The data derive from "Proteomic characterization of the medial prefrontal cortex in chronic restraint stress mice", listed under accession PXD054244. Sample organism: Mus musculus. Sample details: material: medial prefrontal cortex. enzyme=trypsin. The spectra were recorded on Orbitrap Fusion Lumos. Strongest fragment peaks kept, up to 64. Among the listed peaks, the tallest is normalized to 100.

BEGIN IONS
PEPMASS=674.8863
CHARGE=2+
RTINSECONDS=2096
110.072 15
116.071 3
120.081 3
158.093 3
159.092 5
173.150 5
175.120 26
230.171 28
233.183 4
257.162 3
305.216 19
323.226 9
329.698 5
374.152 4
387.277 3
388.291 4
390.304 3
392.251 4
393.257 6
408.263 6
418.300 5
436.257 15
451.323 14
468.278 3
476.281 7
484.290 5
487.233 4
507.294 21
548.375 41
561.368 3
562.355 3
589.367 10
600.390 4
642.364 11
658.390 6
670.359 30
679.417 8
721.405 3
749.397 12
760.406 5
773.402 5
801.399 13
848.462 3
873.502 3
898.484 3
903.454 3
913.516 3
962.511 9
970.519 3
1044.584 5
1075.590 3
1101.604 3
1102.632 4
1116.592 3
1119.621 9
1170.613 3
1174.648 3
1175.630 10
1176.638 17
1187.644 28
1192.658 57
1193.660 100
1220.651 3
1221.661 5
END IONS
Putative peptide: (tmtpro)-GNLC(cam)VNLVR (confidence 90%)
PTMs: a TMTpro tag on the N-terminus and carbamidomethylation on C4 | Molecular formula: C51[13C]7H102N16[15N]2O16S | Precursor error: -2.7 ppm | Explained intensity: 19% | Cleavages seen: 7 of 8 | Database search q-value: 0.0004 | Neutral mass: 1347.758 Da
Assigned peaks: {"175.12": "y1", "305.22": "intact tag", "749.40": "b4", "589.37": "b3", "962.51": "b6", "476.28": "b2", "484.29": "y4-NH3", "760.41": "y6", "600.39": "y5", "848.46": "b5", "1174.65": "b8", "721.41": "a4", "257.16": "y2-NH3", "158.09": "y1-NH3", "970.52": "y8-NH3", "561.37": "a3", "873.50": "y7", "387.28": "y3", "1075.59": "b7"}